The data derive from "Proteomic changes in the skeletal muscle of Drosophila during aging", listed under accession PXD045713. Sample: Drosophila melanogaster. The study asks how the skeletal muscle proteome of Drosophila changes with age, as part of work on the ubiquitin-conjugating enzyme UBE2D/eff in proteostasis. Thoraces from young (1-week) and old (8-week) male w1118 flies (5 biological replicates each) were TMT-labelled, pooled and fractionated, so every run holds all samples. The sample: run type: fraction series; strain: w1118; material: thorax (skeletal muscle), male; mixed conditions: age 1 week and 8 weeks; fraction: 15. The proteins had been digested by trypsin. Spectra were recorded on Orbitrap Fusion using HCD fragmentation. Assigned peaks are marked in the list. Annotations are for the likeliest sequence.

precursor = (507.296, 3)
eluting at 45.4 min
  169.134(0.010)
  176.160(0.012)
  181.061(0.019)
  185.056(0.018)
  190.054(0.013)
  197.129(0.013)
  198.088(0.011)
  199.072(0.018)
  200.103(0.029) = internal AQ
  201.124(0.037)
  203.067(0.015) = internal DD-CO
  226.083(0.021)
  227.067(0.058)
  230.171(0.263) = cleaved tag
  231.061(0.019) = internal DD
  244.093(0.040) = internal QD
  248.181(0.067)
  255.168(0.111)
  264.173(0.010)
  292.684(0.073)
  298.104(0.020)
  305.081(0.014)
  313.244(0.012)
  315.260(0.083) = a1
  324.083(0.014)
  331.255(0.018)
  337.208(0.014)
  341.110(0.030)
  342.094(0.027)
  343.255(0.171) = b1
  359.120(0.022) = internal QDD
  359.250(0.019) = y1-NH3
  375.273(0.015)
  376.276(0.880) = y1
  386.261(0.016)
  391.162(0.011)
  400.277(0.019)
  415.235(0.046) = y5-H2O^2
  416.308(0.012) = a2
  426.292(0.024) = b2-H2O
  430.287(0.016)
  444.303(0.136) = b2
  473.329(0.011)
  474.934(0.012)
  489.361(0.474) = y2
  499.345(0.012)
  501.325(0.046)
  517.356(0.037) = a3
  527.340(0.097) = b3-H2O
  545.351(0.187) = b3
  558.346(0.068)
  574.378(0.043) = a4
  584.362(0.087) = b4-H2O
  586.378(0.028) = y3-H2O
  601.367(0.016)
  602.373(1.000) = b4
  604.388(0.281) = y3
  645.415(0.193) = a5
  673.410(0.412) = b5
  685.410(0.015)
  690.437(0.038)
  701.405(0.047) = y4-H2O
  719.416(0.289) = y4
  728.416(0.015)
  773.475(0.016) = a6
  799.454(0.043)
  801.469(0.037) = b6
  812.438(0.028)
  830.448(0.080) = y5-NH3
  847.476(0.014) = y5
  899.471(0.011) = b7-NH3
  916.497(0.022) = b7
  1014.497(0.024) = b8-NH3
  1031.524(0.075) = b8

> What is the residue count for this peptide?
10 residues.

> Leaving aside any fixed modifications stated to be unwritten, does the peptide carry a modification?
Yes, a TMT 6/10/11-plex tag on the N-terminus and a TMT 6/10/11-plex tag on K10.

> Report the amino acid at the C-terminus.
Lysine, symbol K.

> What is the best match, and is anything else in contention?
(tmt)-ITTGAQDDLK(tmt)
Confidence in the match: 0.99

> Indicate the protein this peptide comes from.
AFG3 like matrix AAA peptidase subunit 2, isoform A (Afg3l2, Q8T4G5), residues 660 to 669.

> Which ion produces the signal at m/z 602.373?
m/z 602.373: b4, the first 4 residues (ITTG), charge 1+.